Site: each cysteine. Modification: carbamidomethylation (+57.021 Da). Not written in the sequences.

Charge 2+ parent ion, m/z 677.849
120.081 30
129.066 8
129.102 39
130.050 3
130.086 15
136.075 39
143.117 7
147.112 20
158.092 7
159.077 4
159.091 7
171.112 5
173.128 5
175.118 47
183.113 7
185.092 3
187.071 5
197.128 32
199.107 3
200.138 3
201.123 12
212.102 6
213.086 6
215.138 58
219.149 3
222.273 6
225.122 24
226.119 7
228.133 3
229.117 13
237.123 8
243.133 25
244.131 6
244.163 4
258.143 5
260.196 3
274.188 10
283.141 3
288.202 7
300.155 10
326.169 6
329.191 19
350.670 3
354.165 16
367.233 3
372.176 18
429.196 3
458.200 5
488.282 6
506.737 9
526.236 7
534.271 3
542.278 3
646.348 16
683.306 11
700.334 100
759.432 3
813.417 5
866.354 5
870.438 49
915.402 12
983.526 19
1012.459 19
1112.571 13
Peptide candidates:
#1 EIEIGIPNAQDR: 0.99
Mods: none | Chemical formula: C57H95N17O21 | Calculated mass: 1353.6888 Da | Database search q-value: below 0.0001 | Source protein: ATPase family gene 2 protein homolog A (Afg2a, Q3UMC0) | Location: 518-529 | Order not fixed by the main ion series: E1-I2, P7-D11
Matched peaks: 700.334 -> y6+; 215.138 -> a2+; 870.438 -> y8+; 175.118 -> y1+; 243.133 -> b2+; 225.122 -> b2-H2O+; 983.526 -> y9+; 372.176 -> b3+; 354.165 -> b3-H2O+; 1112.571 -> y10+; 683.306 -> y6-NH3+; 300.155 -> int EIG; 143.117 -> int IG-CO; 158.092 -> y1-NH3+; 212.102 -> int PN; 813.417 -> y7+; 171.112 -> int IG; 283.141 -> int PNA; 350.670 -> y6++; 542.278 -> b5+

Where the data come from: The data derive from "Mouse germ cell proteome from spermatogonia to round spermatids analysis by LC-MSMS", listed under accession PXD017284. organism=Mus musculus. Digestion was done with trypsin. MS/MS on Q Exactive HF, fragmentation by HCD.